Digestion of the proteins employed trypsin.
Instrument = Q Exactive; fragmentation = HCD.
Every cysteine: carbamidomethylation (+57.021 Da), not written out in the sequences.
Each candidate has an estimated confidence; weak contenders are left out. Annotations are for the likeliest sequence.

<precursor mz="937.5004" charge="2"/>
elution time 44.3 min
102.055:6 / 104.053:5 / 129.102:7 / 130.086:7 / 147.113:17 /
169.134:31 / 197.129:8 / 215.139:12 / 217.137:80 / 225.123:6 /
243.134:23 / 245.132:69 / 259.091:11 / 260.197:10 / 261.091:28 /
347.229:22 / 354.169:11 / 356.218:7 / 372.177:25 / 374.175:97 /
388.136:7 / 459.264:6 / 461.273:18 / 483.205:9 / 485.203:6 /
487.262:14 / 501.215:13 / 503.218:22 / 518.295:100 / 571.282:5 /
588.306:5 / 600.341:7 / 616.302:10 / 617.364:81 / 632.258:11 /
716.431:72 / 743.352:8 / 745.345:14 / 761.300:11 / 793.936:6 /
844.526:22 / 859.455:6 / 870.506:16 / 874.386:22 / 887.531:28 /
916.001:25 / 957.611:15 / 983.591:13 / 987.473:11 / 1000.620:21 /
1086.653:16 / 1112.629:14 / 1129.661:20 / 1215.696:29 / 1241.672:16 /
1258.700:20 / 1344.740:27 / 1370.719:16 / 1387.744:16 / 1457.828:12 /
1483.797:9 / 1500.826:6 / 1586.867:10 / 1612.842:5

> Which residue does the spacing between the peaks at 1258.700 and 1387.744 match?
A residue mass of 129.043, that of glutamate (E), matches the observed gap of 129.044.

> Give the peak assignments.
| m/z | ion |
|---|---|
| 147.11 | y1 |
| 260.20 | y2 |
| 347.23 | y3 |
| 461.27 | y4 |
| 518.30 | y5 |
| 617.36 | y6 |
| 716.43 | y7 |
| 887.53 | y8 |
| 1000.62 | y9 |
| 1129.66 | y10 |
| 1258.70 | y11 |
| 1387.74 | y12 |
| 1500.83 | y13 |
| 245.13 | b2 |
| 374.18 | b3 |
| 487.26 | b4 |
| 616.30 | b5 |
| 745.35 | b6 |
| 874.39 | b7 |
| 987.47 | b8 |
| 129.10 | y1-H2O |
| 130.09 | y1-NH3 |
| 600.34 | y6-NH3 |
| 870.51 | y8-NH3 |
| 983.59 | y9-NH3 |
| 1112.63 | y10-NH3 |
| 1241.67 | y11-NH3 |
| 1370.72 | y12-NH3 |
| 1483.80 | y13-NH3 |
| 1612.84 | y14-NH3 |
| 571.28 | b9-NH3²⁺ |
| 217.14 | a2 |
| 459.26 | a4 |
| 588.31 | a5 |
| 215.14 | internal-EL-CO |
| 225.12 | internal-EL-H2O |
| 243.13 | internal-EL |
| 259.09 | internal-EE |
| 261.09 | internal-ME |
| 354.17 | internal-ELE-H2O |
| 372.18 | internal-ELE |
| 388.14 | internal-EEE |
| 503.22 | internal-MELE |
| 102.06 | Imm-E |
| 104.05 | Imm-M |

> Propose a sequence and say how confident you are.
IMELEEELK[Carbamyl]VVGNSLK
Match confidence: 90%

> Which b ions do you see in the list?
b2, b3, b4, b5, b6, b7 and b8.

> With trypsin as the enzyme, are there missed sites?
The peptide contains none.

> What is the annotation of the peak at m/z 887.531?
mz=887.531; ion=y8; description=the last 8 residues (KVVGNSLK), charge 1+